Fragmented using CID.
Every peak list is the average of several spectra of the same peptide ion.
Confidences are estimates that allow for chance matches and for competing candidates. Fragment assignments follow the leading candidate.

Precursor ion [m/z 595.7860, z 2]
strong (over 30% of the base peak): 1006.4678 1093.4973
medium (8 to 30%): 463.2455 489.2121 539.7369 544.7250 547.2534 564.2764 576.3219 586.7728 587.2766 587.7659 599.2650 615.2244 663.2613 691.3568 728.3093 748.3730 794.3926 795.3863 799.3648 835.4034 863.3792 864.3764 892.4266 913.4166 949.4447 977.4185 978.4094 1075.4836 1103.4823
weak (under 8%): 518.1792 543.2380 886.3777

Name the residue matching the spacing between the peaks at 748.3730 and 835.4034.
Observed 87.0304, residue mass 87.0320, matched to serine (S).

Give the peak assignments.
463.25 y5
547.25 y13++
576.32 y6
586.77 prec-H2O++
587.28 prec-H2O++ iso1
615.22 b8
691.36 y7
728.31 b9
748.37 y8
835.40 y9
886.38 b11
892.43 y10
949.44 y11
1006.47 y12
1075.48 y13-H2O
1093.50 y13

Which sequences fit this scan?
PSGGGSGDLASSAK (confident, 99%)

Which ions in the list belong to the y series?
y5, y6, y7, y8, y9, y10, y11, y12 and y13.